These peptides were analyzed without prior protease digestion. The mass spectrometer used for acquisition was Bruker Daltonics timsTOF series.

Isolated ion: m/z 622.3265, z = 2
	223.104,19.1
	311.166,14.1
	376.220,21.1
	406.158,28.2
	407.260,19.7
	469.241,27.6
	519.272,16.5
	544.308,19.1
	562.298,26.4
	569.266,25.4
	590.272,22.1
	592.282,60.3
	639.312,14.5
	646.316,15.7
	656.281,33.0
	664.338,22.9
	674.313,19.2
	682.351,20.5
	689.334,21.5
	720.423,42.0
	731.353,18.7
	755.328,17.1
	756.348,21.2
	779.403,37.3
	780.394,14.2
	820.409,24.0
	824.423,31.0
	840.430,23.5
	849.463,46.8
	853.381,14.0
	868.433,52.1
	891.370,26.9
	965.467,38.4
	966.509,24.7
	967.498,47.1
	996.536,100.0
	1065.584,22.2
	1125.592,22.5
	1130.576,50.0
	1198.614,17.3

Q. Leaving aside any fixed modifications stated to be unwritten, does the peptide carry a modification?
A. No, nothing to report.

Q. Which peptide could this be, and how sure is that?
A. IYNKYWPLF - 0.99

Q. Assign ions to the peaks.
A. y3 (376.22), y4 (562.30), int(YNKY) (569.27), int(NKYW) (592.28), b5-H2O (664.34), b5 (682.35), a6 (840.43), b6 (868.43), b7 (965.47), y7 (967.50), y8 (1130.58)

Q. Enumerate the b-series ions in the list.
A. b5, b6 and b7.

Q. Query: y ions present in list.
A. y3, y4, y7 and y8.

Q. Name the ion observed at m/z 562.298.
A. The peak at m/z 562.298 belongs to y4, i.e. the last 4 residues (WPLF), charge 1+.